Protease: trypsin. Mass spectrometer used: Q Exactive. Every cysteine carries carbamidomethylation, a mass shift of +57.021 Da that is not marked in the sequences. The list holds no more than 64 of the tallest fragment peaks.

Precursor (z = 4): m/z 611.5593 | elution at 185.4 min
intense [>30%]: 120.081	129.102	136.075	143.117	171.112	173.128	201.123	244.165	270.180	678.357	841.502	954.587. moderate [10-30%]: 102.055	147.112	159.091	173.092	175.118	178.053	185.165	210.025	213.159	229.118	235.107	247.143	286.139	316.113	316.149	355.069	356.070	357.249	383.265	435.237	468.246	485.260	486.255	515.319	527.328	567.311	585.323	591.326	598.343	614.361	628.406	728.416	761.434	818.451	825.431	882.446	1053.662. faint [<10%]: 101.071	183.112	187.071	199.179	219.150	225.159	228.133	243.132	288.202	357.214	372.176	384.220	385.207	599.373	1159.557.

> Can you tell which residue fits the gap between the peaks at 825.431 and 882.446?
Between the peaks lies a gap of 57.015, matching glycine (G), for which the residue mass is 57.021.

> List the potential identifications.
TVDIGVVTAEDALNYGFSGVM[Oxidation]LR (99%)

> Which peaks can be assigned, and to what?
[(102.055, "imm E"), (120.081, "imm F"), (136.075, "imm Y"), (173.092, "int. TA"), (173.128, "a2"), (175.118, "y1"), (183.112, "b2-H2O"), (187.071, "int. DA"), (201.123, "b2"), (228.133, "int. LN"), (229.118, "int. DI"), (235.107, "int. FS"), (286.139, "int. DIG"), (288.202, "y2"), (316.113, "int. AED"), (316.149, "b3"), (357.214, "int. GVVT"), (385.207, "int. VDIG"), (435.237, "y3"), (468.246, "b5-H2O"), (486.255, "b5"), (527.328, "y5-CH4SO"), (567.311, "b6-H2O"), (585.323, "b6"), (591.326, "y5"), (614.361, "y6-CH4SO"), (678.357, "y6"), (761.434, "y7-CH4SO"), (818.451, "y8-CH4SO"), (825.431, "y7"), (882.446, "y8"), (1159.557, "y10")]
Further peaks fit a co-eluting peptide: GIVLLEELLPK, 2+, precursor 612.38. Ions: y1 147.112, b2 171.112, y2 244.165, b3 270.180, y3 357.249, b4 383.265, y5 599.373, y6 728.416, y7 841.502, y8 954.587